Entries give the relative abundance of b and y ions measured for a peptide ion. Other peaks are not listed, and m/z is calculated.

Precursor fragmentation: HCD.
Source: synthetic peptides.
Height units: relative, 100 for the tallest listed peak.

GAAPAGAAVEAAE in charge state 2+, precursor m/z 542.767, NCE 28
  129.066=18 "b2"
  148.060=100 "y1"
  200.103=28 "b3"
  219.098=60 "y2"
  290.135=14 "y3"
  297.156=15 "b4"
  368.193=21 "b5"
  419.177=15 "y4"
  425.214=15 "b6"
  496.251=34 "b7"
  518.246=5 "y5"
  567.289=18 "b8"
  589.283=15 "y6"
  666.357=13 "b9"
  717.341=3 "y8"
  795.400=25 "b10"
  866.437=25 "b11"
  885.431=25 "y10"
  937.474=12 "b12"

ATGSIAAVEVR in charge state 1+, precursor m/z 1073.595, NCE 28
  175.119=57 "y1"
  274.187=100 "y2"
  317.146=4 "b4"
  403.230=6 "y3"
  430.230=7 "b5"
  501.267=9 "b6"
  502.298=5 "y4"
  572.304=15 "b7"
  573.336=6 "y5"
  644.373=6 "y6"
  671.372=15 "b8"
  800.415=12 "b9"
  899.483=9 "b10"
  901.510=5 "y9"

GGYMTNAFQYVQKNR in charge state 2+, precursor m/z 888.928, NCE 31
  175.119=19 "y1"
  278.114=81 "b3"
  289.162=30 "y2"
  409.154=10 "b4"
  417.257=32 "y3"
  510.202=14 "b5"
  541.791=5 "y8²⁺"
  545.315=54 "y4"
  577.309=9 "y9²⁺"
  624.245=3 "b6"
  634.331=23 "y10²⁺"
  644.384=41 "y5"
  684.855=42 "y11²⁺"
  695.282=21 "b7"
  750.375=35 "y12²⁺"
  807.447=66 "y6"
  831.906=16 "y13²⁺"
  842.350=4 "b8"
  935.506=76 "y7"
  970.409=5 "b9"
  1082.574=100 "y8"
  1133.472=3 "b10"
  1153.611=58 "y9"
  1267.654=64 "y10"
  1368.702=58 "y11"
  1499.742=9 "y12"

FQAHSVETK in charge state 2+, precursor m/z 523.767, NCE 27
  147.113=13 "y1"
  248.160=54 "y2"
  276.134=58 "b2"
  347.171=14 "b3"
  350.685=3 "y6²⁺"
  377.203=7 "y3"
  386.203=16 "y7²⁺"
  450.233=20 "y8²⁺"
  476.271=4 "y4"
  484.230=9 "b4"
  563.304=22 "y5"
  571.262=5 "b5"
  670.331=7 "b6"
  700.362=34 "y6"
  771.400=100 "y7"
  799.373=39 "b7"
  899.458=2 "y8"
  900.421=7 "b8"

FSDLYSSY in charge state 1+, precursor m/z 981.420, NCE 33
  182.081=7 "y1"
  235.108=11 "b2"
  269.113=15 "y2"
  350.135=100 "b3"
  356.145=3 "y3"
  463.219=13 "b4"
  519.209=2 "y4"
  626.282=3 "b5"

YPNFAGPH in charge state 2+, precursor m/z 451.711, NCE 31
  156.077=49 "y1"
  253.130=43 "y2"
  261.123=18 "b2"
  310.151=74 "y3"
  370.180=100 "y7²⁺"
  375.166=14 "b3"
  381.188=60 "y4"
  528.257=77 "y5"
  642.299=97 "y6"
  739.352=54 "y7"

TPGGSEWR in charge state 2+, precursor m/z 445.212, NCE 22
  175.119=1 "y1"
  199.108=13 "b2"
  256.129=2 "b3"
  313.151=1 "b4"
  361.198=8 "y2"
  394.688=100 "y7²⁺"
  490.241=2 "y3"
  529.225=3 "b6"
  577.273=2 "y4"
  634.294=6 "y5"
  691.316=41 "y6"
  788.369=7 "y7"

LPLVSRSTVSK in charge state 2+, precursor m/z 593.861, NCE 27
  147.113=8 "y1"
  211.144=12 "b2"
  234.145=16 "y2"
  324.228=6 "b3"
  333.213=2 "y3"
  423.297=3 "b4"
  477.293=2 "b9²⁺"
  488.793=6 "y9²⁺"
  520.809=3 "b10²⁺"
  537.319=100 "y10²⁺"
  666.430=1 "b6"
  677.394=2 "y6"
  764.426=11 "y7"
  854.509=3 "b8"
  863.495=12 "y8"
  953.578=13 "b9"
  976.579=16 "y9"
  1040.610=8 "b10"
  1073.631=5 "y10"

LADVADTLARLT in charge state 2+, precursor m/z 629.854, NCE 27
  120.066=3 "y1"
  185.128=44 "b2"
  233.150=8 "y2"
  300.155=100 "b3"
  389.251=16 "y3"
  399.224=30 "b4"
  460.288=29 "y4"
  470.261=15 "b5"
  513.783=27 "b10²⁺"
  570.325=3 "b11²⁺"
  573.372=17 "y5"
  585.288=5 "b6"
  674.420=24 "y6"
  686.336=4 "b7"
  789.446=48 "y7"
  799.420=2 "b8"
  860.484=80 "y8"
  870.457=1 "b9"
  959.552=14 "y9"
  1026.558=7 "b10"
  1074.579=31 "y10"
  1139.642=1 "b11"
  1145.616=8 "y11"

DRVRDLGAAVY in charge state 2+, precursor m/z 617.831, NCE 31
  182.081=11 "y1"
  272.135=3 "b2"
  281.150=9 "y2"
  321.670=28 "b5²⁺"
  371.204=1 "b3"
  378.212=4 "b6²⁺"
  406.722=3 "b7²⁺"
  442.241=8 "b8²⁺"
  477.759=35 "b9²⁺"
  527.305=61 "b4"
  560.317=100 "y10²⁺"
  593.329=11 "y6"
  642.332=18 "b5"
  954.512=3 "b9"
  963.526=4 "y9"
  1053.580=1 "b10"